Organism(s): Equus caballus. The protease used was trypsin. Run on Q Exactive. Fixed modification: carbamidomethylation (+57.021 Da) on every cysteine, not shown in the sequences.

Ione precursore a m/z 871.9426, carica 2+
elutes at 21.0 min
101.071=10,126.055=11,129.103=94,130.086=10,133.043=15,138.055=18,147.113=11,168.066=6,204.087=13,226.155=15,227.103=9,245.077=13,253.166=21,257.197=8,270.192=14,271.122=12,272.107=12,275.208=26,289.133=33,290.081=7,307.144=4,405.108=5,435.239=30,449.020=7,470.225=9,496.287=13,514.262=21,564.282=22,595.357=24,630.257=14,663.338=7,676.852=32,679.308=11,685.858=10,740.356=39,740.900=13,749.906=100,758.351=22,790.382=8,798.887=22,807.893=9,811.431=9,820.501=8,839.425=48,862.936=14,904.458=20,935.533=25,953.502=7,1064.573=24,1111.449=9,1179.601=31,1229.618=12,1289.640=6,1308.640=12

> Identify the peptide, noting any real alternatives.
- EDIRPEVPKDECKK	99%

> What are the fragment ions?
147.113: y1+, 275.208: y2+, 435.239: y3+, 564.282: y4+, 679.308: y5+, 904.458: y7+, 1229.618: y10+, 749.906: y12++, 245.077: b2+, 514.262: b4+, 740.356: b6+, 839.425: b7+, 1064.573: b9+, 1179.601: b10+, 1308.640: b11+, 798.887: b13++, 129.103: y1-H2O+, 130.086: y1-NH3+, 257.197: y2-H2O+, 790.382: y6-NH3+, 740.900: y12-H2O++, 811.431: a7+, 862.936: precursor-H2O++, 226.155: int PK, 227.103: int PE, 270.192: int IR, 289.133: int CK, 290.081: int EC, 405.108: int DEC, 470.225: int PKDE, 496.287: int IRPE, 630.257: int PKDEC, 758.351: int PKDECK, 133.043: imm(C(cam))

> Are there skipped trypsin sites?
2, namely after K9 and K13.

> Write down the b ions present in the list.
b2, b4, b6, b7, b9, b10, b11 and b13.